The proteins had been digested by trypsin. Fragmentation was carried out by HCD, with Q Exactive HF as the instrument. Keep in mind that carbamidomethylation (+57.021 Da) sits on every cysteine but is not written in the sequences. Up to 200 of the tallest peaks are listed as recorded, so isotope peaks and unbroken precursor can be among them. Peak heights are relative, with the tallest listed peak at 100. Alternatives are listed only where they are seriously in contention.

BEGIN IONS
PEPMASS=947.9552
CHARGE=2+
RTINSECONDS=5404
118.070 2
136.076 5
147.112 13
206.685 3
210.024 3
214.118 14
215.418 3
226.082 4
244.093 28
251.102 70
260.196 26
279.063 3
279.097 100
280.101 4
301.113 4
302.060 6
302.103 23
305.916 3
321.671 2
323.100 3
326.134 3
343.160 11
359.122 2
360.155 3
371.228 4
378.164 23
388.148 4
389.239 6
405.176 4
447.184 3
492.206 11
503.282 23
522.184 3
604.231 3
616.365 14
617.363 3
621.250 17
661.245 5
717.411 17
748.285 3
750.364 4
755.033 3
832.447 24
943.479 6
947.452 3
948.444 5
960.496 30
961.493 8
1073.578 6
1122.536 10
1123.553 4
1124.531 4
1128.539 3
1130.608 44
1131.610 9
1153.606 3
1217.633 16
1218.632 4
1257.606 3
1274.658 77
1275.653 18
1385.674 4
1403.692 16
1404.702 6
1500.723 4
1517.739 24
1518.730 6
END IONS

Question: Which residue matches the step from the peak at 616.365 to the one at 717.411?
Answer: A gap of 101.046 fits threonine (T), residue mass 101.048.

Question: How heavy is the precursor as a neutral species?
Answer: 1893.896 Da, calculated as (m/z − 1.00728) × 2.

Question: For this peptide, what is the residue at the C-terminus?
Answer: K (lysine).

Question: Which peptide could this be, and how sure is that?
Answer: DYVNEGSGLQDTLNELK
Certainty: 99%

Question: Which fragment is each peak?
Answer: 136.08 [immonium Y] | 147.11 [y1] | 214.12 [int VN] | 226.08 [int NE-H2O] | 244.09 [int NE] | 251.10 [a2] | 260.20 [y2] | 279.10 [b2] | 280.10 [b2 isotope] | 301.11 [int NEG] | 343.16 [int VNE] | 360.16 [b3-H2O] | 371.23 [y3-H2O] | 378.16 [b3] | 388.15 [int NEGS] | 389.24 [y3] | 492.21 [b4] | 503.28 [y4] | 616.37 [y5] | 617.36 [y5 isotope] | 621.25 [b5] | 661.25 [b6-NH3] | 717.41 [y6] | 750.36 [y14-H2O(2+)] | 832.45 [y7] | 943.48 [y8-NH3] | 960.50 [y8] | 961.49 [y8 isotope] | 1073.58 [y9] | 1130.61 [y10] | 1131.61 [y10 isotope] | 1217.63 [y11] | 1218.63 [y11 isotope] | 1274.66 [y12] | 1275.65 [y12 isotope] | 1385.67 [y13-H2O] | 1403.69 [y13] | 1404.70 [y13 isotope] | 1500.72 [y14-NH3] | 1517.74 [y14] | 1518.73 [y14 isotope]

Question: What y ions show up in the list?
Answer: y1, y2, y3, y4, y5, y6, y7, y8, y9, y10, y11, y12, y13 and y14.

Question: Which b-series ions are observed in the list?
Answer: b2, b3, b4 and b5.

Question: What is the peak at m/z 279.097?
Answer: Peak m/z 279.097 -> b2: the first 2 residues (DY), charge 1+.

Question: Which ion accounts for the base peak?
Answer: The peak at m/z 279.097 comes from b2, that is, the first 2 residues (DY), charge 1+.